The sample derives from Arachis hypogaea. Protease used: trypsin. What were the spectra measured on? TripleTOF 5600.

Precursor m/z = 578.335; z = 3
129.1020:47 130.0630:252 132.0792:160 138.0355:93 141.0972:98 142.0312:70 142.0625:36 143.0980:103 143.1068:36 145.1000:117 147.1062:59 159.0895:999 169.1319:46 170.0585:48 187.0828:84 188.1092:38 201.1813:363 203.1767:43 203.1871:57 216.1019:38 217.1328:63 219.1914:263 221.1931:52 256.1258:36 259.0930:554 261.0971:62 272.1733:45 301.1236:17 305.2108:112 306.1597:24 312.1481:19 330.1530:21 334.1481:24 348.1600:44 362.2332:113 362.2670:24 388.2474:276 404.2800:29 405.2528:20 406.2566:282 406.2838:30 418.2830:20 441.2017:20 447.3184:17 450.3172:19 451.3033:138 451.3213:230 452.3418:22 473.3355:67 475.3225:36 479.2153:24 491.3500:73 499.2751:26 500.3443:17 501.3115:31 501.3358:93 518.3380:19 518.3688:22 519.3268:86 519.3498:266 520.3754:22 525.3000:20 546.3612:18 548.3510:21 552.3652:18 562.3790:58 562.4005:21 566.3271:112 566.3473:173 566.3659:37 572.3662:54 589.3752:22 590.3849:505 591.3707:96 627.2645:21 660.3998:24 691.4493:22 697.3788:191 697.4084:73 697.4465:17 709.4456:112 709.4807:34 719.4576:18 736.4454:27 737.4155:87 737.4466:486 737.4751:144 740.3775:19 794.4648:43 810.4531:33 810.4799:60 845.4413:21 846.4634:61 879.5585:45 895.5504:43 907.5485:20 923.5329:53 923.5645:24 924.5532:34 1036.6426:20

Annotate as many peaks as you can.
159.09 is immonium W, 406.26 is b1, 451.32 is y1, 491.35 is a2, 501.34 is b2-H2O, 519.35 is b2, 562.38 is a3, 566.35 is y2, 572.37 is b3-H2O, 590.38 is b3, 697.38 is y3, 737.45 is b4, 810.48 is y4, 923.53 is b5

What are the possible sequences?
[iTRAQ8plex]-TIAFWLMDK[iTRAQ8plex] [99%]